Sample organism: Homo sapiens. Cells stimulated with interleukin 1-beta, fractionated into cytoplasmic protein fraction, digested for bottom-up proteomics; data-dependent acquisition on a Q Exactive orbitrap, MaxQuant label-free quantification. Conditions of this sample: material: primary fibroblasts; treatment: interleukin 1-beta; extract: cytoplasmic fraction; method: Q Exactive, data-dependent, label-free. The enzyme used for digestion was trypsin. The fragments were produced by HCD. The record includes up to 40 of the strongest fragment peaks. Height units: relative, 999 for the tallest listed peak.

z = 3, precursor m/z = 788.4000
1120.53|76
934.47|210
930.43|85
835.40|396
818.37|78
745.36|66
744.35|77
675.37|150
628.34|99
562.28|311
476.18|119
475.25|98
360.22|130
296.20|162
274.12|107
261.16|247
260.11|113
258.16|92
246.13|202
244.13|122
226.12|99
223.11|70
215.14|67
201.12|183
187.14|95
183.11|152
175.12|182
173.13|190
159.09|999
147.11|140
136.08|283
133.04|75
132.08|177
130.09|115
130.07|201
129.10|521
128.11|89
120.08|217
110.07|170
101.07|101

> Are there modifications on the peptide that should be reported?
Modified: yes (carbamidomethylation on C14).

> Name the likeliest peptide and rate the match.
VTLWKESVDGQWVC(+57.02)ISDVNK, probability 90%

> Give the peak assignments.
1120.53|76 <unknown>
934.47|210 <y8>
930.43|85 <unknown>
835.40|396 <y7>
818.37|78 <y7-NH3>
745.36|66 <unknown>
744.35|77 <unknown>
675.37|150 <y6>
628.34|99 <unknown>
562.28|311 <y5>
476.18|119 <int C(+57.02)ISD>
475.25|98 <y4>
360.22|130 <y3>
296.20|162 <b3-H2O>
274.12|107 <int C(+57.02)I>
261.16|247 <y2>
260.11|113 <int VC(+57.02)>
258.16|92 <unknown>
246.13|202 <int C(+57.02)I-CO>
244.13|122 <y2-NH3>
226.12|99 <unknown>
223.11|70 <unknown>
215.14|67 <int TL>
201.12|183 <b2>
187.14|95 <int TL-CO>
183.11|152 <b2-H2O>
175.12|182 <unknown>
173.13|190 <a2>
159.09|999 <immonium W>
147.11|140 <y1>
136.08|283 <unknown>
133.04|75 <immonium C(cam)>
132.08|177 <unknown>
130.09|115 <y1-NH3>
130.07|201 <unknown>
129.10|521 <y1-H2O>
128.11|89 <unknown>
120.08|217 <unknown>
110.07|170 <unknown>
101.07|101 <immonium Q>